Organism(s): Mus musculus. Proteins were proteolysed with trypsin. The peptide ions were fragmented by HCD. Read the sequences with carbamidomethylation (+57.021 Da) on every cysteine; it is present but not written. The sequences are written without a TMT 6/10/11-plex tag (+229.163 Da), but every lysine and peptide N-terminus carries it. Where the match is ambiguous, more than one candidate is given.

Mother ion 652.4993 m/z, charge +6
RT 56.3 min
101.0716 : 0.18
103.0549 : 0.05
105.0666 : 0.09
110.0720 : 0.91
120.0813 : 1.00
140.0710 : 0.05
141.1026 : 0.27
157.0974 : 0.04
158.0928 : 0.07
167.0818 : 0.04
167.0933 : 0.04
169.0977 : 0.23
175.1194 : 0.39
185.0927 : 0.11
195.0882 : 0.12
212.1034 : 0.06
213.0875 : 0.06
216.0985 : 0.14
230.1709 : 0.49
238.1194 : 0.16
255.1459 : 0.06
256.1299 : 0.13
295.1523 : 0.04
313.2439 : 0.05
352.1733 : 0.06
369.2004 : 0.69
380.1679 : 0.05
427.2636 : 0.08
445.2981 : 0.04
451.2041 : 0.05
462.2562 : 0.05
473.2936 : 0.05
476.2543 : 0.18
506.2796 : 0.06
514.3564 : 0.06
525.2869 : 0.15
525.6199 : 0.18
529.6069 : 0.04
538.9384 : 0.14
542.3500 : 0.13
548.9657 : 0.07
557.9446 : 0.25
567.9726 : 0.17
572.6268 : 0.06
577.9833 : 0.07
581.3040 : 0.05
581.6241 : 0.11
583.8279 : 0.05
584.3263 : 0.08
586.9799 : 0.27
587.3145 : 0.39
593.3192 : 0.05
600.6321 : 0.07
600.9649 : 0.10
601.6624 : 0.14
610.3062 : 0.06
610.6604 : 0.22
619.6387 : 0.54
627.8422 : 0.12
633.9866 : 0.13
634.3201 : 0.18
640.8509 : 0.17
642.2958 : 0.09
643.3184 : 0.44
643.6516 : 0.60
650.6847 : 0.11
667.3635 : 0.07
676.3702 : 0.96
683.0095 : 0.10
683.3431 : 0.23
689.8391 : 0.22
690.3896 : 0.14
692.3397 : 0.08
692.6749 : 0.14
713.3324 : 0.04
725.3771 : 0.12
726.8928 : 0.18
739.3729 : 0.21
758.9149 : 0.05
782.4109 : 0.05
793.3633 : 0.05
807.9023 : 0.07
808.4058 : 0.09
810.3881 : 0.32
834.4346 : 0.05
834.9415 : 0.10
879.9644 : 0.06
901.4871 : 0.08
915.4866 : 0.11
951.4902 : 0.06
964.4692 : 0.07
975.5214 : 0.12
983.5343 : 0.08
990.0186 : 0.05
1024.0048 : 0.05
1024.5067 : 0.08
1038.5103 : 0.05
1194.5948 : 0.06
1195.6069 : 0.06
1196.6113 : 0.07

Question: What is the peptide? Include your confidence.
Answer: RRS(+79.97)LEPSENVHGAGGAFPASQTPSKPASADGHR
Confidence: 0.99

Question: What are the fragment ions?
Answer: imm(Q) at 101.0716 | imm(H) at 110.0720 | imm(F) at 120.0813 | PA-CO internal at 141.1026 | PS-CO internal at 157.0974 | y1-NH3 at 158.0928 | PS-H2O internal at 167.0818 | HG-CO internal at 167.0933 | PA internal at 169.0977 | y1 at 175.1194 | PS internal at 185.0927 | HG internal at 195.0882 | SQ internal at 216.0985 | whole tag at 230.1709 | PAS-H2O internal at 238.1194 | PAS internal at 256.1299 | y2-NH3 at 295.1523 | y3-NH3 at 352.1733 | y3 at 369.2004 | b5-H3PO4^2 at 427.2636 | SK internal at 445.2981 | b5^2 at 476.2543 | b11^3 at 538.9384 | PSK internal at 542.3500 | b12^3 at 557.9446 | b13^3 at 581.6241 | b8-H3PO4^2 at 583.8279 | y9^2 at 584.3263 | b14^3 at 600.6321 | b14^3 13C at 600.9649 | b15^3 at 619.6387 | y10^2 at 627.8422 | b9-H3PO4^2 at 640.8509 | y6 at 642.2958 | b16^3 at 643.3184 | b16^3 13C at 643.6516 | y11-H2O^2 at 667.3635 | y11^2 at 676.3702 | b9^2 at 689.8391 | b10-H3PO4^2 at 690.3896 | b17^3 at 692.3397 | b17^3 13C at 692.6749 | y7 at 713.3324 | y12^2 at 726.8928 | b10^2 at 739.3729 | b11-H3PO4^2 at 758.9149 | y13-NH3^2 at 782.4109 | y8-NH3 at 793.3633 | b11^2 at 807.9023 | b11^2 13C at 808.4058 | y8 at 810.3881 | y14^2 at 834.4346 | b15-H3PO4^2 at 879.9644 | b16-H3PO4^2 at 915.4866 | b5 at 951.4902 | b16^2 at 964.4692

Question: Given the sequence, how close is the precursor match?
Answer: The mass error is +2.2 ppm, as the calculated m/z is 652.4979.

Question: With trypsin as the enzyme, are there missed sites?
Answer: The count is 2, after R1 and R2.